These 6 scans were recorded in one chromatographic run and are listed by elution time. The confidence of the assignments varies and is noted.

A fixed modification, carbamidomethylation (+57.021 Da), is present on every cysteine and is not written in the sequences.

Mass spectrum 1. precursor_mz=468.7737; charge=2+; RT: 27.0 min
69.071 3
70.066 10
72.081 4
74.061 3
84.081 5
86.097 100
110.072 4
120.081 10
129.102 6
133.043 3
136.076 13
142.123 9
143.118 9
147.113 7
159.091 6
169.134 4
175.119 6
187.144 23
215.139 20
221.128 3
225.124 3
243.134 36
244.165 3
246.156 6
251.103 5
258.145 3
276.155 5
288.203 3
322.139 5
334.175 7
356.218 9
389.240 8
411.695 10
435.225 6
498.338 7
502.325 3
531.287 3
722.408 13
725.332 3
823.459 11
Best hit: ITGYIIEK [toss-up]; LTGYILEK [toss-up]
The sequence fits with Ile and with Leu.
What each peak is, taking the likeliest candidate: 147.113 = y1; 276.155 = y2; 389.240 = y3; 502.325 = y4; 722.408 = y6; 823.459 = y7; 215.139 = b2; 435.225 = b4; 129.102 = y1-H2O; 258.145 = y2-H2O; 187.144 = a2; 244.165 = a3; 225.124 = internal-IE-H2O; 243.134 = internal-IE; 322.139 = internal-TGY; 334.175 = internal-GYI; 356.218 = internal-IIE; 74.061 = immonium T; 84.081 = immonium K-NH3; 86.097 = immonium L/I; 136.076 = immonium Y

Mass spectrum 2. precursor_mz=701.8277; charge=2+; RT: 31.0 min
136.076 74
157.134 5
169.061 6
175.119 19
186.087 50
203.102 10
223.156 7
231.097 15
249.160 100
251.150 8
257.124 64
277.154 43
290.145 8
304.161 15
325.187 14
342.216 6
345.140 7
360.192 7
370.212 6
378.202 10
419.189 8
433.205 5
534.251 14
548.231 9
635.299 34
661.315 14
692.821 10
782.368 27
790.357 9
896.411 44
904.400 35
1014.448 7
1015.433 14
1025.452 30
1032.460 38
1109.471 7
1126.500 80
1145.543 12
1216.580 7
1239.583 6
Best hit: YLTENFTTEER [near certain]
Protein match: Aminopeptidase (PSYICH_LOCUS6241, A0A9P0CUU5)
Taxon: Psylliodes chrysocephalus
Stretches of unproven order: none
What each peak is: 175.119 = y1; 304.161 = y2; 433.205 = y3; 534.251 = y4; 635.299 = y5; 782.368 = y6; 896.411 = y7; 1025.452 = y8; 1126.500 = y9; 1239.583 = y10; 277.154 = b2; 378.202 = b3; 1109.471 = y9-NH3; 360.192 = b3-H2O; 249.160 = a2; 692.821 = precursor-H2O^2; 203.102 = internal-TT; 231.097 = internal-TE; 345.140 = internal-TEN; 136.076 = immonium Y

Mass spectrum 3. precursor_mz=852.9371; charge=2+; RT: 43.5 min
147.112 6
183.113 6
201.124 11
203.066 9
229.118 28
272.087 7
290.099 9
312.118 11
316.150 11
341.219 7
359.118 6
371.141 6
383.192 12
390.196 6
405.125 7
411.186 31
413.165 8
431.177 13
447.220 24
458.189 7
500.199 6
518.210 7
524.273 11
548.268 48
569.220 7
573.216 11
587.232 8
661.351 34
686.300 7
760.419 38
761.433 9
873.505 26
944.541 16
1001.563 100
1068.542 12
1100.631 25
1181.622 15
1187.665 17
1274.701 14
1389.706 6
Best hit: LDSDSSVGAIVITGNEK [near certain]
Protein match: Probable enoyl-CoA hydratase, mitochondrial (PSYICH_LOCUS2354, A0A9P0G7N4)
Taxon: Psylliodes chrysocephalus
Stretches of unproven order: L1-D2, N15-E16
What each peak is: 147.112 = y1; 390.196 = y3; 447.220 = y4; 548.268 = y5; 661.351 = y6; 760.419 = y7; 873.505 = y8; 944.541 = y9; 1001.563 = y10; 1100.631 = y11; 1187.665 = y12; 1274.701 = y13; 229.118 = b2; 316.150 = b3; 431.177 = b4; 518.210 = b5; 413.165 = b4-H2O; 500.199 = b5-H2O; 587.232 = b6-H2O; 686.300 = b7-H2O; 201.124 = a2; 203.066 = internal-DS; 272.087 = internal-SDS-H2O; 290.099 = internal-SDS; 341.219 = internal-VGAI; 405.125 = internal-DSDS

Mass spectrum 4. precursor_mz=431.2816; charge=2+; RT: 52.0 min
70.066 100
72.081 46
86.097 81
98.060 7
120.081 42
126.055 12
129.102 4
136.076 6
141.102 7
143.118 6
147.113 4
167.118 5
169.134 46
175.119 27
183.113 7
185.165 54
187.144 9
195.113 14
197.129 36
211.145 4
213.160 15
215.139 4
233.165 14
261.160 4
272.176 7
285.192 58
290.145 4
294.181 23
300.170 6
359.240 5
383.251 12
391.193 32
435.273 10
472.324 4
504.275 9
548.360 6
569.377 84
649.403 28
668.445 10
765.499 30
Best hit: LVTLLFR [very likely]
Protein match: Uncharacterized protein (PSYICH_LOCUS11829, A0A9P0D429)
Taxon: Psylliodes chrysocephalus
Stretches of unproven order: L1-V2, L5-F6
What each peak is: 175.119 = y1; 435.273 = y3; 548.360 = y4; 649.403 = y5; 213.160 = b2; 185.165 = a2; 72.081 = immonium V; 86.097 = immonium L/I; 120.081 = immonium F

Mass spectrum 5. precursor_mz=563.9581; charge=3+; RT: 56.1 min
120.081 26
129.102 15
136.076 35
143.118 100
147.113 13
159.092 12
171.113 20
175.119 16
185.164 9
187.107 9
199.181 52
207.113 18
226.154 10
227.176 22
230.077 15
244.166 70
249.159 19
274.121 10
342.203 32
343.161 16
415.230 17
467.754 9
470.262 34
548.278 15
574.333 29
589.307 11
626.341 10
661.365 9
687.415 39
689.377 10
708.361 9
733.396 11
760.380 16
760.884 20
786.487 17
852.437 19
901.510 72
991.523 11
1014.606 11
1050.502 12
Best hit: GINDLWGHDLVPEPK [near certain]
Protein match: Cytochrome c oxidase subunit 5A, mitochondrial (PSYICH_LOCUS12015, A0A9P0GJI6)
Taxon: Psylliodes chrysocephalus
Stretches of unproven order: G1-I2, N3-L5, H8-V11
What each peak is: 147.113 = y1; 244.166 = y2; 187.107 = y3^2; 470.262 = y4; 467.754 = y8^2; 991.523 = y9; 589.307 = y10^2; 760.380 = y13^2; 171.113 = b2; 129.102 = y1-H2O; 226.154 = y2-H2O; 143.118 = a2; 343.161 = internal-IND; 159.092 = immonium W; 760.884 = y13^2 isotope

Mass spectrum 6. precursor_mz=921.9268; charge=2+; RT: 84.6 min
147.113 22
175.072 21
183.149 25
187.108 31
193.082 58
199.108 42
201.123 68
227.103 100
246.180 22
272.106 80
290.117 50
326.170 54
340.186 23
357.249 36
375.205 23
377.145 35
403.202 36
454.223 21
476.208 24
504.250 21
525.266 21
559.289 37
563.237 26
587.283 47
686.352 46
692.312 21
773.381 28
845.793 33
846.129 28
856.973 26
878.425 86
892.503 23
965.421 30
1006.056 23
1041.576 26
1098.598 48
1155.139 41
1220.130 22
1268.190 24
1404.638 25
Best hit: ASMITGMCLPIDGGFVSS [very likely]
Protein match: Ketoreductase domain-containing protein (PSYICH_LOCUS8297, A0A9P0CQE6)
Taxon: Psylliodes chrysocephalus
Stretches of unproven order: A1-M3, G6-M7, C8-L9, P10-G14, F15-V16
What each peak is: 193.082 = y2; 878.425 = y9; 290.117 = b3; 403.202 = b4; 504.250 = b5; 692.312 = b7; 965.421 = b9; 1404.638 = b14; 175.072 = y2-H2O; 272.106 = b3-H2O; 375.205 = a4; 326.170 = internal-PID; 377.145 = internal-DGGF; 587.283 = internal-PIDGGF

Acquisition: Biological source: Psylliodes chrysocephalus. Sample conditions: material: whole body, adult females (pool of 4). The enzyme used for digestion was trypsin. Instrument and fragmentation method: Q Exactive, HCD.